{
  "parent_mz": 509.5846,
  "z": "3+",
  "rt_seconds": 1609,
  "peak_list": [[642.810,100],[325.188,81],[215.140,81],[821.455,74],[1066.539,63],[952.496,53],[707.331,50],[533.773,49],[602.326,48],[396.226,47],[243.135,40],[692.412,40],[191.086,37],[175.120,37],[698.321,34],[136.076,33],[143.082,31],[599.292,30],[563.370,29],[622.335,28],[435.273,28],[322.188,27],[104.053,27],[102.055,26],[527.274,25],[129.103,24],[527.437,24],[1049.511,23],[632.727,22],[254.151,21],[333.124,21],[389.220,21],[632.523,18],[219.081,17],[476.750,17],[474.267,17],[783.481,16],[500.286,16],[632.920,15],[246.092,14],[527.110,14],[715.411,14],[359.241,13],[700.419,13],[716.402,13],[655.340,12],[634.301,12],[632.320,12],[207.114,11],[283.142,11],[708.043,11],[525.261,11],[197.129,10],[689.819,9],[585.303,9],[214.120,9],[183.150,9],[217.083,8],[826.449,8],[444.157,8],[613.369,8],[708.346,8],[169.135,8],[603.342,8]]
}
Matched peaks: 102.055 -> imm E | 104.053 -> imm M | 175.120 -> y1 | 191.086 -> int. SM-CO | 215.140 -> a2 | 217.083 -> int. ES | 219.081 -> int. SM | 243.135 -> b2 | 246.092 -> int. MN | 322.188 -> y2 | 333.124 -> int. SMN | 435.273 -> y3 | 476.750 -> y7(2+) | 525.261 -> y8-NH3(2+) | 533.773 -> y8(2+) | 563.370 -> y4 | 599.292 -> y9(2+) | 634.301 -> y10-NH3(2+) | 642.810 -> y10(2+) | 692.412 -> y5 | 698.321 -> y11-H2O(2+) | 707.331 -> y11(2+) | 821.455 -> y6 | 952.496 -> y7 | 1049.511 -> y8-NH3 | 1066.539 -> y8
Assignment: IESMNMEEKIFR
ID confidence: 99%
PTMs: none
Formula: C65H107N17O21S2
Error: +3.3 ppm
Intensity explained: 57%
Backbone bonds with an ion: 11 of 11
Measured neutral mass: 1525.732 Da
Residues whose order the peaks leave open: none

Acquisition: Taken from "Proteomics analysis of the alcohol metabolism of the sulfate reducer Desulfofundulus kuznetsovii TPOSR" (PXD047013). Sample species: Desulfofundulus sp. TPOSR. Conditions of this sample: strain: TPOSR (DSM 110707); genome: GCF_011393055.1; material: cells; treatment: lactate (20 mM) as electron donor; time: mid-exponential phase. The protease here was trypsin. Recorded with HCD fragmentation (instrument: Orbitrap Exploris 480).